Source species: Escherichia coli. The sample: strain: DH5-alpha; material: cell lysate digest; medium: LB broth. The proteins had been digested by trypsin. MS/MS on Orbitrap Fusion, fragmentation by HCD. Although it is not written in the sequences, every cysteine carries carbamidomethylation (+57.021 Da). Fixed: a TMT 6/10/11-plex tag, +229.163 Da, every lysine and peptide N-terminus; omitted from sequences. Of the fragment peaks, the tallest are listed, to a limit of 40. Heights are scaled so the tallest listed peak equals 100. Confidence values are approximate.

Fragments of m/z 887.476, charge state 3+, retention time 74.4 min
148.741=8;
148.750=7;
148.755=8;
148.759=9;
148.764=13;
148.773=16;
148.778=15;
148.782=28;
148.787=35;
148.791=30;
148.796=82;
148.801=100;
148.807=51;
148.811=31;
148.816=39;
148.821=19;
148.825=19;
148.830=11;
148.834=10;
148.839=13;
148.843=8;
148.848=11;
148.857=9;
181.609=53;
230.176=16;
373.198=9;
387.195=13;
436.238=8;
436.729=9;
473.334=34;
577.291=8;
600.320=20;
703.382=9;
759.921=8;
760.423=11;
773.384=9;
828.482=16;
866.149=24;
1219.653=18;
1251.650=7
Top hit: GQ[+0.9840]YGHVVIDMYPLEPGSNPK
Confidence: 30%
Peak assignments: 473.334: y2; 828.482: y6; 773.384: b5; 387.195: b5++; 436.729: b6++; 600.320: b9++